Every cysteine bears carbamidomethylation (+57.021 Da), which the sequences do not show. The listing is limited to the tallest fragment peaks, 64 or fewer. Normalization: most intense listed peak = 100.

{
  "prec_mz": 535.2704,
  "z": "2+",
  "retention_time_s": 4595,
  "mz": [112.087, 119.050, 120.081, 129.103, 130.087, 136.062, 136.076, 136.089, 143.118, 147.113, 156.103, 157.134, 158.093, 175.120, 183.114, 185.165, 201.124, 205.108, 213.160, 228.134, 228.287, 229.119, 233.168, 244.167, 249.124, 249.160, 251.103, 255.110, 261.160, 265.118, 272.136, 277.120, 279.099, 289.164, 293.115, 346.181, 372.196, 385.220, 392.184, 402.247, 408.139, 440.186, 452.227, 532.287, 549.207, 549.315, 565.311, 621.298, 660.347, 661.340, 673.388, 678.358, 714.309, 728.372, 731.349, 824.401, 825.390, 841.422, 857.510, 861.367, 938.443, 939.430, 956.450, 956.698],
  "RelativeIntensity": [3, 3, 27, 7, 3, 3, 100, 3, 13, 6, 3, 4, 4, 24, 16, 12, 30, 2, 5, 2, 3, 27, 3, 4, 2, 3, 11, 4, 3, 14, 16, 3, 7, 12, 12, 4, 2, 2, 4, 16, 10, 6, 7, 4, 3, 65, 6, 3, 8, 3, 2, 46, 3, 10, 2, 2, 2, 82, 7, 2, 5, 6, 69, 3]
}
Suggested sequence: IDYEFLNR
Assignment confidence: firm, 99%
Also possible: none
Mods: none | Precursor error: +2.1 ppm | Matched intensity: 80% | Bond coverage: 7 of 7 | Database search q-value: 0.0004
Ion assignments:
136.076  Imm-Y
841.422  y6
956.450  y7
549.315  y4
678.358  y5
201.124  a2
229.119  b2
120.081  Imm-F
175.120  y1
272.136  y2-NH3
402.247  y3
265.118  internal YE-CO
289.164  y2
293.115  internal YE
251.103  internal DY-CO
408.139  internal DYE
660.347  y5-H2O
279.099  internal DY
939.430  y7-NH3
440.186  internal YEF
938.443  y7-H2O
392.184  b3
532.287  y4-NH3
158.093  y1-NH3
277.120  internal EF
261.160  internal FL
112.087  Imm-R-NH3
385.220  y3-NH3
824.401  y6-NH3
249.124  internal EF-CO
228.134  internal LN

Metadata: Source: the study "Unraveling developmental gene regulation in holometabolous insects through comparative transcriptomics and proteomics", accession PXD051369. Source species: Bombyx mori. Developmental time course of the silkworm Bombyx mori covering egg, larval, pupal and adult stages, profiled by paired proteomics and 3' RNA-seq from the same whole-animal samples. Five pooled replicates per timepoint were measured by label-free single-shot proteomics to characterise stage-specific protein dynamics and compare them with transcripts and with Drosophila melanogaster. The digesting enzyme was trypsin. How were the spectra acquired? On Orbitrap Exploris 480, using HCD.